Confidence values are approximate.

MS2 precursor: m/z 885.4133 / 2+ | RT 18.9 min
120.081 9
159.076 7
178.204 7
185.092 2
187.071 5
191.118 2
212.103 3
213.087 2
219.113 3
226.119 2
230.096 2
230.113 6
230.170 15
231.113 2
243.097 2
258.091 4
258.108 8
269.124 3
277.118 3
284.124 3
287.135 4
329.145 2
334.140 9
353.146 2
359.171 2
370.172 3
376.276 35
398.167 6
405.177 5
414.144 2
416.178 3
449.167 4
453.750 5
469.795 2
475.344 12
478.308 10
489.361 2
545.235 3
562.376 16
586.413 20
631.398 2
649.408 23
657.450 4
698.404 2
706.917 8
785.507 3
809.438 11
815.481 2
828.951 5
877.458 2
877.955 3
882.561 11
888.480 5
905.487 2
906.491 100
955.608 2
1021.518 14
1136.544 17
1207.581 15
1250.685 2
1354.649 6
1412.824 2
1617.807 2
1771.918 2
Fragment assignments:
- 120.08: imm(F)
- 159.08: b2
- 185.09: DP-CO internal
- 187.07: GE internal
- 191.12: FA-CO internal
- 212.10: b3-H2O
- 213.09: DP internal
- 219.11: FA internal
- 230.10: PC[+57.0215]-CO internal
- 230.11: b3
- 230.17: tag ion
- 258.09: PC[+57.0215] internal
- 258.11: AGE internal
- 269.12: b4-H2O
- 277.12: EF internal
- 287.14: b4
- 329.15: AAGE internal
- 334.14: GEF internal
- 376.28: y1
- 398.17: b5-H2O
- 405.18: AGEF internal
- 416.18: b5
- 449.17: FADD internal
- 475.34: y2
- 545.24: b6-H2O
- 562.38: y3
- 631.40: y4-H2O
- 649.41: y4
- 809.44: y5
- 888.48: y6-H2O
- 906.49: y6
- 1021.52: y7
- 1136.54: y8
- 1207.58: y9
- 1354.65: y10
Best hit: SAAGEFADDPC[+57.0215]SSVK[+229.1629] - 0.99
Mods: carbamidomethylation on C11 and a TMT 6/10/11-plex tag on K15
Elemental formula: C71[13C]4H117N18[15N]O28S
Monoisotopic mass: 1768.8141 Da
Precursor error: -1.1 ppm
Protein match: Catenin alpha-1 (Ctnna1, P26231)
Protein positions: 106-120
Precursor neutral mass: 1768.812 Da
Residues the ladder does not order: S1-A2

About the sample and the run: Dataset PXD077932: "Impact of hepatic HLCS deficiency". Sample species: Mus musculus. Sample details: run type: fraction series; material: liver; genotype: Hlcs floxed; time: 24 h fasted; tmt mix: eGFP-injected control and iCre-injected Hlcs liver knockout; fraction: 1. Proteolysis was carried out with trypsin. Instrument used: Orbitrap Fusion Lumos. Fragmentation used: HCD.